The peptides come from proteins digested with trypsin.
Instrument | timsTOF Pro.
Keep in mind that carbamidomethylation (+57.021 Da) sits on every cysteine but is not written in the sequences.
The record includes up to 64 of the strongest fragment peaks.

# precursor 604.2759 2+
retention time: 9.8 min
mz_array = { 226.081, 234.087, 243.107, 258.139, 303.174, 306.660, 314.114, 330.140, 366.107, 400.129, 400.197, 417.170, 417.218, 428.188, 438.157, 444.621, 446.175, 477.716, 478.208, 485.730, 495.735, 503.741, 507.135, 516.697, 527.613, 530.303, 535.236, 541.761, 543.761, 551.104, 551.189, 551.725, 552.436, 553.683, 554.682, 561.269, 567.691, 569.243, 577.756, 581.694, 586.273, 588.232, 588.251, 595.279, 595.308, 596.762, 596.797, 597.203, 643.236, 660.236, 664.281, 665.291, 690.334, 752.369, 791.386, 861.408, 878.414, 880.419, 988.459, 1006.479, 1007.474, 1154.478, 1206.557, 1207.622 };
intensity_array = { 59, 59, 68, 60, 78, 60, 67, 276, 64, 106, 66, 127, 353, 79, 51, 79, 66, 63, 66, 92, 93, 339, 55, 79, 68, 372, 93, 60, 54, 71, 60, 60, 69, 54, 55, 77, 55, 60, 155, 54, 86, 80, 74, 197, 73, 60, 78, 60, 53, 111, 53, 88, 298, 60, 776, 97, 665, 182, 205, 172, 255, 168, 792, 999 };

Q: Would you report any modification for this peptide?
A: No modifications to list.

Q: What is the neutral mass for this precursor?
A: The neutral mass is 1206.537 Da, from (m/z − 1.00728) × 2.

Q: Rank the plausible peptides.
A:
1. SNQSTCINQR: confident, 99%

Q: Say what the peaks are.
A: y2 303.17 | y3 417.22 | y4 530.30 | y5 690.33 | y6 791.39 | y7 878.41 | y8 1006.48 | y8++ 503.74 | b3 330.14 | b4 417.17 | y3-NH3 400.20 | y8-H2O 988.46 | b6-H2O 660.24 | precursor-H2O++ 595.28 | internal-NQ 243.11

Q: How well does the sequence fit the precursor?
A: With a calculated m/z of 604.2778, the error comes to -3.2 ppm.

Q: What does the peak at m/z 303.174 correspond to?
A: The m/z 303.174 peak is y2, meaning the last 2 residues (QR), charge 1+.